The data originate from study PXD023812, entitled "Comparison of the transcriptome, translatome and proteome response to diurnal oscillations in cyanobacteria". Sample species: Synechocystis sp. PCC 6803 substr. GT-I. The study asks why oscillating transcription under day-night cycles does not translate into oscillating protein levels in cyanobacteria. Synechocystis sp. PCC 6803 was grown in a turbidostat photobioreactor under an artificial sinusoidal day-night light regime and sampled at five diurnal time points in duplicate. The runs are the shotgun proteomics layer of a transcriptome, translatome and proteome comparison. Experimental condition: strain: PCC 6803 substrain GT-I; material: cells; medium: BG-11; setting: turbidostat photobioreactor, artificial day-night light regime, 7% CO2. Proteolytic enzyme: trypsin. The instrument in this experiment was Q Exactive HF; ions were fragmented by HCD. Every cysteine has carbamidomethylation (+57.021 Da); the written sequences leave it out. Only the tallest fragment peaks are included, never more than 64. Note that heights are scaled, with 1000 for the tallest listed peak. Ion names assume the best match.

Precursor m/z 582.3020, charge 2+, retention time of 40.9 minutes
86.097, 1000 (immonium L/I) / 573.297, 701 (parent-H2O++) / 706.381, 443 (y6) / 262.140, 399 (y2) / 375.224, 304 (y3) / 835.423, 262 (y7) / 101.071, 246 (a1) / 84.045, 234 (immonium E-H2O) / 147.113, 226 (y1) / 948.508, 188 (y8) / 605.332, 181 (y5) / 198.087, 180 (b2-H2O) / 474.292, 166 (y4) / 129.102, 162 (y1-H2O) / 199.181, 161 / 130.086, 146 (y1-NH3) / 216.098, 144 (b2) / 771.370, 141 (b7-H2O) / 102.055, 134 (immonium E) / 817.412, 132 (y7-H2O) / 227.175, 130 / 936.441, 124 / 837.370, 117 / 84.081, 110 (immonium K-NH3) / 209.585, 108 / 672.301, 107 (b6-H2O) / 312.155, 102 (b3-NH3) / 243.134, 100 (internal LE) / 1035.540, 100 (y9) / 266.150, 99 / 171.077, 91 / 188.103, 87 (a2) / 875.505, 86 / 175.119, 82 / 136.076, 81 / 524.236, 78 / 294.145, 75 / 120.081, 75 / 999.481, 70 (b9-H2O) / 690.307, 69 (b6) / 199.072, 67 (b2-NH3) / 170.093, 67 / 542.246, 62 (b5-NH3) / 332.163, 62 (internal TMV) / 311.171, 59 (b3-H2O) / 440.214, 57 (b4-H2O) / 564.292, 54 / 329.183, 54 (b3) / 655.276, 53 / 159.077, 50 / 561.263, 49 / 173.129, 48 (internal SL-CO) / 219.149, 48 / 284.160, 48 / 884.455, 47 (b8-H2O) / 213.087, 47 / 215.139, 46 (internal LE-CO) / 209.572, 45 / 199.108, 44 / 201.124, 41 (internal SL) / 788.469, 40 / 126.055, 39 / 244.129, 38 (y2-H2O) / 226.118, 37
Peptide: QSLETMVLDK (0.99)
Mods: none
Monoisotopic mass: 1162.5904 Da
Mass error: -0.8 ppm
Share of listed intensity explained: 78%
Backbone bonds with an ion: 9 of 9
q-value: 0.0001
Source protein: N5-carboxyaminoimidazole ribonucleotide mutase (purE, Q55498)
Protein positions: 149-158
Species: Synechocystis sp.
Observed mass: 1162.589 Da